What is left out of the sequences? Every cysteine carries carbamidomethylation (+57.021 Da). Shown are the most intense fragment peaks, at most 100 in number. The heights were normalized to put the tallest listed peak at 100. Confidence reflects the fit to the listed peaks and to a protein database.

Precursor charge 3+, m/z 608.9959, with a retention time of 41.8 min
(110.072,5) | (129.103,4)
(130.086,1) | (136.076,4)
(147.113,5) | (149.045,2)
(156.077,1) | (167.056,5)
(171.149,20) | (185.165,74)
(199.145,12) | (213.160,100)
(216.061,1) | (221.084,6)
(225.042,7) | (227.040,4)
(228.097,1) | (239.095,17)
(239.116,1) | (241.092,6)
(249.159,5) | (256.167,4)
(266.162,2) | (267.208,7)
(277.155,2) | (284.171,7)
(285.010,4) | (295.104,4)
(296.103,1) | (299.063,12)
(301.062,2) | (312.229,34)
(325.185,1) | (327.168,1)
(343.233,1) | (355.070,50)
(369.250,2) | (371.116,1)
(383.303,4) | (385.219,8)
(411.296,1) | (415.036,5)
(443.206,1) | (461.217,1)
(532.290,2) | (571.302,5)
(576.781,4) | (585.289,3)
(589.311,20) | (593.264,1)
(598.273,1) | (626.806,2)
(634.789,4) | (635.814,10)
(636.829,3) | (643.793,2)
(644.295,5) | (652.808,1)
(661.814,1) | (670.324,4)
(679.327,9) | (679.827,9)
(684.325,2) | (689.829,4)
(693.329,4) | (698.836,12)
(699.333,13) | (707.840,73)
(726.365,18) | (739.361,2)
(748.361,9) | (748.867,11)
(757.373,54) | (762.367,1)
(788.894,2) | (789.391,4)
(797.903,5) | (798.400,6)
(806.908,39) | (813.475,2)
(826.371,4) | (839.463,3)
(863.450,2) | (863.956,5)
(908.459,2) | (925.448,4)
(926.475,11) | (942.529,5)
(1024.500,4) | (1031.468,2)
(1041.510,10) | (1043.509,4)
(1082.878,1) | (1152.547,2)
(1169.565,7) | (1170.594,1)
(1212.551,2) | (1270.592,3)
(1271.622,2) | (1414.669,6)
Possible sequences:
1. VLVVGSTQDSLHGFTHK (prob. 0.99)
Calculated mass: 1823.9530 Da | Error: +7.0 ppm | Protein match: BBSome complex member BBS1 (BBS1, Q8NFJ9) | Position in protein: 301-317 | Species: Homo sapiens | Residues whose order the peaks leave open: S10-L11
Ions assigned:
ion	m/z
immonium H	110.072
y1-H2O	129.103
y1-NH3	130.086
y1	147.113
int. VV-CO	171.149
a2	185.165
int. VV	199.145
b2	213.160
int. TH	239.116
int. VVG	256.167
y2-H2O	266.162
y2	284.171
b3	312.229
int. LVVG	369.250
a4	383.303
y3	385.219
b4	411.296
int. HGFT	443.206
y4	532.290
y5-H2O	571.302
y10-NH3++	576.781
y10++	585.289
y5	589.311
y11-H2O++	626.806
y11++	635.814
y12-H2O++	670.324
y12++	679.327
y12++ iso1	679.827
y13-H2O++	698.836
y13-NH3++	699.333
y13++	707.840
y6	726.365
y14-H2O++	748.361
y14-NH3++	748.867
y14++	757.373
y15-H2O++	797.903
y15-NH3++	798.400
y15++	806.908
y16++	863.450
y8	926.475
y9	1041.510
y10-NH3	1152.547
y10	1169.565
y13	1414.669

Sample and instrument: The sample was taken from Homo sapiens. The enzyme used for digestion was trypsin. For these spectra the fragmentation method was HCD.